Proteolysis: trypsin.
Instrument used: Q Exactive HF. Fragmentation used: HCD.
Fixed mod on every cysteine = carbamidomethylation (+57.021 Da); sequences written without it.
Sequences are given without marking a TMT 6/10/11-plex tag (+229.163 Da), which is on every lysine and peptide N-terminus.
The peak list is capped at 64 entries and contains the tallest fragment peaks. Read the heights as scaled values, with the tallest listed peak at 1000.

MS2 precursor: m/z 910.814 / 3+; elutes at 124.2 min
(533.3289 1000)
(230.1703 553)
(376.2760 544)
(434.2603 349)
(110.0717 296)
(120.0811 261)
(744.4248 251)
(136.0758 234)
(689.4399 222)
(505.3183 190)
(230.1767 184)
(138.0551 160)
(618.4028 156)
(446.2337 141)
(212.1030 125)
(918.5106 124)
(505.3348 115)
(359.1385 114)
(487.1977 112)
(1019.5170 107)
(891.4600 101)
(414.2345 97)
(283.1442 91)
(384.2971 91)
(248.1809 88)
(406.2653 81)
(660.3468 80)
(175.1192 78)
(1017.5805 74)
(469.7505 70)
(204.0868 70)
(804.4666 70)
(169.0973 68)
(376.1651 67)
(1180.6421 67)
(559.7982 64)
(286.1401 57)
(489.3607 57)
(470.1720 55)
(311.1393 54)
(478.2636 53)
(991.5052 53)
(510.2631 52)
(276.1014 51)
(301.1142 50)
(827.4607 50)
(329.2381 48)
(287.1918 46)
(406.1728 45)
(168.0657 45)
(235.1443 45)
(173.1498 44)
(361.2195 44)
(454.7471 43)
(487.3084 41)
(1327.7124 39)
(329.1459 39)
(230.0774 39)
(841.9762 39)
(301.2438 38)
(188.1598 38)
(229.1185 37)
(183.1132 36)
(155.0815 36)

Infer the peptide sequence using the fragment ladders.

In neutral form, the 3+ precursor at m/z 910.814 has a mass of 2729.420 Da.

y series, C-terminal end first, starting from the mass of water plus a proton (19.018):
y1 376.2760: +357.2582 = K(+229.16)
y2 505.3183: +129.0423 = E
y3 618.4028: +113.0845 = L/I
y4 689.4399: +71.0371 = A
y5 804.4666: +115.0267 = D
y6 918.5106: +114.0440 = N
y7 1017.5805: +99.0699 = V
y8 1180.6421: +163.0616 = Y
y9 1327.7124: +147.0703 = F
Between the last y ion and the whole peptide (MH+): 1402.72 = an unresolved gap

b series, read from the N-terminus, starting from a proton (1.007):
b1 287.1918: +286.1845 = G with the terminal +229.16
b2 434.2603: +147.0685 = F
b3 533.3289: +99.0686 = V
b5 744.4248: +211.0959 = perhaps N + P (order unknown)
b6 891.4600: +147.0352 = M(+15.99)
b7 1019.5170: +128.0570 = Q

b 1019.5170 plus y 1327.7124 differs from the neutral mass plus two protons by 384.21 = an unresolved gap

Sequence with mass gaps: GFV[211.0959 Da]M(+15.99)Q[384.21 Da]FYVNDALEK. I and L are not distinguished.

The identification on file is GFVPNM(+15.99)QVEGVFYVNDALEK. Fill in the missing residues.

PN accounts for the 211.0959 gap (calc. 211.096).
VEGV accounts for the 384.21 gap (calc. 384.201).
Calculated mass 2729.414 Da; observed 2729.420 Da.

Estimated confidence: almost certain
What each peak is: 120.0811: F immonium; 136.0758: Y immonium; 212.1030: int(PN); 229.1185: int(VE); 230.0774: int(ND); 230.1703: tag ion; 276.1014: int(M(+15.99)Q); 283.1442: int(FY-CO); 286.1401: int(VEG); 287.1918: b1; 301.1142: int(NDA); 311.1393: int(FY); 329.1459: int(VND); 359.1385: int(PNM(+15.99)); 376.2760: y1; 406.2653: a2; 434.2603: b2; 487.1977: int(PNM(+15.99)Q); 487.3084: y2-H2O; 505.3183: y2; 505.3348: a3; 533.3289: b3; 618.4028: y3; 689.4399: y4; 744.4248: b5; 804.4666: y5; 827.4607: b6-CH4SO; 891.4600: b6; 918.5106: y6; 1017.5805: y7; 1019.5170: b7; 1180.6421: y8; 1327.7124: y9